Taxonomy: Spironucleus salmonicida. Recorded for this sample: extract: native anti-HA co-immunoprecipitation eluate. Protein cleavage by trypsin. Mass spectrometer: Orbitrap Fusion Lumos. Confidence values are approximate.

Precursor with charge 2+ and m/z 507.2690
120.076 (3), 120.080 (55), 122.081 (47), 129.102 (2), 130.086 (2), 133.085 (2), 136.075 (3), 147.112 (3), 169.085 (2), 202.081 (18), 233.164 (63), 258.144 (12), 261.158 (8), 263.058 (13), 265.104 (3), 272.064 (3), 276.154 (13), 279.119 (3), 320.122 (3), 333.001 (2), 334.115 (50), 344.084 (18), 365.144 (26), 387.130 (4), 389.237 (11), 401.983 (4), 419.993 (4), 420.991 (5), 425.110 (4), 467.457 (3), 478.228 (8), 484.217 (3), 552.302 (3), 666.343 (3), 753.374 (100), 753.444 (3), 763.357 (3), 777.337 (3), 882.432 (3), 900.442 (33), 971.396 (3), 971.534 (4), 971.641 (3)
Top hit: LFSNYLEK (toss-up, 50%); IFSNYLEK (toss-up, 50%)
The sequence fits with Ile and with Leu.
Peak identities for the leading candidate: {"F immonium": 120.080, "y1-H2O": 129.102, "y1-NH3": 130.086, "Y immonium": 136.075, "y1": 147.112, "SN internal": 202.081, "a2": 233.164, "y2-H2O": 258.144, "b2": 261.158, "y2": 276.154, "SNY internal": 365.144, "y3": 389.237, "SNYL internal": 478.228, "y4": 552.302, "y5": 666.343, "y6": 753.374, "y7-H2O": 882.432, "y7": 900.442}